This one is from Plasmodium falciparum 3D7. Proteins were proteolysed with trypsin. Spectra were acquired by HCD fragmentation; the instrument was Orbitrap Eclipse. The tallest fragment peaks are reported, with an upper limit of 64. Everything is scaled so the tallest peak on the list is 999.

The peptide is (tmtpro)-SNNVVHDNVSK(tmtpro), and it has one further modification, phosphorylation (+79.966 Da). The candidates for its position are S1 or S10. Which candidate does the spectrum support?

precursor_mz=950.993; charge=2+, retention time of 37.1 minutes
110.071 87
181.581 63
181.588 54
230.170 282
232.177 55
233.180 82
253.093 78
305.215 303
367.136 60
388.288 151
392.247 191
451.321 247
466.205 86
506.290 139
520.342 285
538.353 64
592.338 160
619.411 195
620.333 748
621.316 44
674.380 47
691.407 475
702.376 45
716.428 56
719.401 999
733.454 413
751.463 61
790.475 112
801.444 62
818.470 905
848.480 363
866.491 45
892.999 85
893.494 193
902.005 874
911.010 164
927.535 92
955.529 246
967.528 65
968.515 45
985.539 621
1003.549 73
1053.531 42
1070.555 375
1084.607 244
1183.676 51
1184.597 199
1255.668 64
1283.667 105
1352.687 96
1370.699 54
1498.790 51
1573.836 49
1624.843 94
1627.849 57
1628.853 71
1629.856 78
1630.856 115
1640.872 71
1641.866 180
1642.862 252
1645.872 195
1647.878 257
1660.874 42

The site turns out to be S10: (tmtpro)-SNNVVHDNVS(ph)K(tmtpro). Fits S10, not S1: b3 at 620.333, b4 at 719.401 and b5 at 818.470.

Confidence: almost certain
Peaks accounted for:
y1	451.321
b1	392.247
b2	506.290
b3	620.333
b4	719.401
b5	818.470
b6	955.529
b7	1070.555
b8	1184.597
b9	1283.667
y2-H3PO4	520.342
y3-H3PO4	619.411
y4-H3PO4	733.454
y5-H3PO4	848.480
y6-H3PO4	985.539
y7-H3PO4	1084.607
y8-H3PO4	1183.676
b4-NH3	702.376
b5-NH3	801.444
b7-NH3	1053.531
b10-H3PO4	1352.687
a3	592.338
a4	691.407
a5	790.475
a6	927.535
a9	1255.668
p-H3PO4++	902.005
int. HD	253.093
int. HDN	367.136
int. VHDN	466.205
imm(H)	110.071
tag ion	305.215